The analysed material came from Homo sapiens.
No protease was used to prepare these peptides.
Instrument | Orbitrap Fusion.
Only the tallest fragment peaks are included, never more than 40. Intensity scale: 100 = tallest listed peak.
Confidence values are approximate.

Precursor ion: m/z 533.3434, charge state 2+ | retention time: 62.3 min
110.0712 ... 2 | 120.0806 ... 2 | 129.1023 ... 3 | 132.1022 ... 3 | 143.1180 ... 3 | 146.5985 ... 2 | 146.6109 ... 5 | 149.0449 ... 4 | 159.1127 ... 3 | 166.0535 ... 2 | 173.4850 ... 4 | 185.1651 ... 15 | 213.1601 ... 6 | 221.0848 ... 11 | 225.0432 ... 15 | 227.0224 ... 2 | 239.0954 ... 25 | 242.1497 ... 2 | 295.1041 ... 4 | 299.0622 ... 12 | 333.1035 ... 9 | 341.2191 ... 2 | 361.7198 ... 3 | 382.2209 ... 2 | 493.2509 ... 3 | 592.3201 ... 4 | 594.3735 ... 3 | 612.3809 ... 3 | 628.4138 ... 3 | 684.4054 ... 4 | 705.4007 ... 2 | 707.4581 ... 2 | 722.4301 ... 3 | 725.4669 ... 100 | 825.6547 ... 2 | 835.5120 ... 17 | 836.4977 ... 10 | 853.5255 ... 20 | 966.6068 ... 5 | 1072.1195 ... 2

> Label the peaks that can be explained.
y1 = 132.1022; y5 = 628.4138; y6 = 725.4669; y7 = 853.5255; y8 = 966.6068; b2 = 213.1601; b3 = 341.2191; b6 = 722.4301; b6++ = 361.7198; y7-NH3 = 836.4977; b6-NH3 = 705.4007; a2 = 185.1651; LQ internal = 242.1497; PQR internal = 382.2209; PQRVL internal = 594.3735

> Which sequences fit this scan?
#1 VLQPQRVLL - near certain, 99%

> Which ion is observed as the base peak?
m/z 725.4669 = y6; the last 6 residues (PQRVLL), charge 1+.